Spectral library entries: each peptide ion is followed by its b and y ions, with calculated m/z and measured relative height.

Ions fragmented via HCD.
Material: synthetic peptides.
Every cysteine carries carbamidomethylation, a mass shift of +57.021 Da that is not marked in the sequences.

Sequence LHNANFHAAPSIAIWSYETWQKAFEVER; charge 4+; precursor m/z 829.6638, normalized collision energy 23
  175.12 4% <y(1)>
  251.15 57% <b(2)>
  304.16 2% <y(2)>
  365.19 5% <b(3)>
  403.23 4% <y(3)>
  417.70 36% <b(7)²⁺>
  436.23 2% <b(4)>
  439.74 3% <y(7)²⁺>
  453.22 46% <b(8)²⁺>
  488.74 100% <b(9)²⁺>
  532.27 4% <y(4)>
  537.27 3% <b(10)²⁺>
  550.27 2% <b(5)>
  580.78 7% <b(11)²⁺>
  596.81 3% <y(9)²⁺>
  620.30 2% <y(14)³⁺>
  637.33 9% <b(12)²⁺>
  647.33 7% <y(10)²⁺>
  657.99 2% <y(15)³⁺>
  672.84 44% <b(13)²⁺>
  679.34 8% <y(5)>
  697.34 9% <b(6)>
  711.85 2% <y(11)²⁺>
  729.39 18% <b(14)²⁺>
  750.38 11% <y(6)>
  780.73 21% <y(19)³⁺>
  793.39 13% <y(12)²⁺>
  804.41 5% <y(20)³⁺>
  813.39 2% <b(21)³⁺>
  822.43 8% <b(15)²⁺>
  834.40 3% <b(7)>
  836.90 22% <y(13)²⁺>
  856.09 2% <b(22)³⁺>
  865.94 4% <b(16)²⁺>
  873.77 3% <y(22)³⁺>
  878.47 7% <y(7)>
  879.77 2% <b(23)³⁺>
  905.44 6% <b(8)>
  922.79 3% <y(23)³⁺>
  929.94 39% <y(14)²⁺>
  947.47 2% <b(17)²⁺>
  976.47 19% <b(9)>
  984.49 8% <y(25)³⁺>
  986.48 22% <y(15)²⁺>
  1006.53 6% <y(8)>
  1011.99 3% <b(18)²⁺>
  1022.00 24% <y(16)²⁺>
  1022.50 81% <y(26)³⁺>
  1062.52 3% <b(19)²⁺>
  1068.19 2% <y(27)³⁺>
  1078.54 5% <y(17)²⁺>
  1122.06 8% <y(18)²⁺>
  1155.56 1% <b(20)²⁺>
  1170.59 76% <y(19)²⁺>
  1192.61 3% <y(9)>
  1206.11 21% <y(20)²⁺>
  1241.62 15% <y(21)²⁺>
  1293.66 3% <y(10)>
  1310.15 3% <y(22)²⁺>
  1344.68 2% <b(13)>
  1422.70 2% <y(11)>
  1457.76 2% <b(14)>
  1585.76 1% <y(12)>
  1672.80 3% <y(13)>
  1858.88 2% <y(14)>

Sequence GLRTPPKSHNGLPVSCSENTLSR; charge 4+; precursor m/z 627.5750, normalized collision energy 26
  171.11 2% <b(2)>
  175.12 6% <y(1)>
  262.15 19% <y(2)>
  360.19 2% <y(6)²⁺>
  375.24 16% <y(3)>
  382.54 4% <b(11)³⁺>
  403.70 6% <y(7)²⁺>
  420.24 11% <b(12)³⁺>
  452.59 29% <b(13)³⁺>
  476.28 40% <y(4)>
  483.72 14% <y(8)²⁺>
  485.61 18% <b(14)³⁺>
  487.78 3% <b(9)²⁺>
  514.62 16% <b(15)³⁺>
  527.24 9% <y(9)²⁺>
  544.80 2% <b(10)²⁺>
  567.97 6% <b(16)³⁺>
  573.31 10% <b(11)²⁺>
  590.33 53% <y(5)>
  596.98 4% <b(17)³⁺>
  625.30 10% <y(11)²⁺>
  629.85 100% <b(12)²⁺>
  639.99 6% <b(18)³⁺>
  678.01 5% <b(19)³⁺>
  711.69 10% <b(20)³⁺>
  719.37 32% <y(6)>
  727.91 92% <b(14)²⁺>
  771.43 41% <b(15)²⁺>
  806.40 57% <y(7)>
  851.45 12% <b(16)²⁺>
  894.96 7% <b(17)²⁺>
  959.48 7% <b(18)²⁺>
  966.43 16% <y(8)>
  1016.51 2% <b(19)²⁺>
  1053.46 22% <y(9)>

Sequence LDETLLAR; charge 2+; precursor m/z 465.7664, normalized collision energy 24
  175.12 13% <y(1)>
  229.12 64% <b(2)>
  246.16 23% <y(2)>
  358.16 14% <b(3)>
  359.24 32% <y(3)>
  409.22 6% <y(7)²⁺>
  459.21 7% <b(4)>
  472.32 40% <y(4)>
  572.29 6% <b(5)>
  573.37 51% <y(5)>
  702.41 100% <y(6)>
  817.44 77% <y(7)>

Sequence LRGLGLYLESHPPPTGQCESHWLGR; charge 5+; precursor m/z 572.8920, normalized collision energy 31
  175.12 6% <y(1)>
  232.14 10% <y(2)>
  249.16 14% <b(5)²⁺>
  334.68 2% <y(5)²⁺>
  345.22 11% <y(3)>
  378.20 4% <y(6)²⁺>
  413.90 5% <b(11)³⁺>
  476.55 9% <y(12)³⁺>
  508.91 38% <y(13)³⁺>
  522.74 3% <y(8)²⁺>
  531.30 16% <y(4)>
  541.26 26% <y(14)³⁺>
  586.77 3% <y(9)²⁺>
  615.28 14% <y(10)²⁺>
  620.35 98% <b(11)²⁺>
  665.80 18% <y(11)²⁺>
  668.36 8% <y(5)>
  714.33 100% <y(12)²⁺>
  755.39 6% <y(6)>
  762.85 92% <y(13)²⁺>
  811.38 8% <y(14)²⁺>
  884.44 4% <y(7)>
  1044.47 6% <y(8)>
  1044.49 6% <y(18)²⁺>
  1229.55 5% <y(10)>
  1330.60 3% <y(11)>

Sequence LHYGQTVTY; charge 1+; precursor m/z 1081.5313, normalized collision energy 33
  251.15 100% <b(2)>
  283.13 7% <y(2)>
  414.21 76% <b(3)>
  471.24 15% <b(4)>
  599.29 28% <b(5)>
  668.33 8% <y(6)>
  700.34 24% <b(6)>
  799.41 22% <b(7)>
  831.39 4% <y(7)>
  900.46 7% <b(8)>
  968.45 14% <y(8)>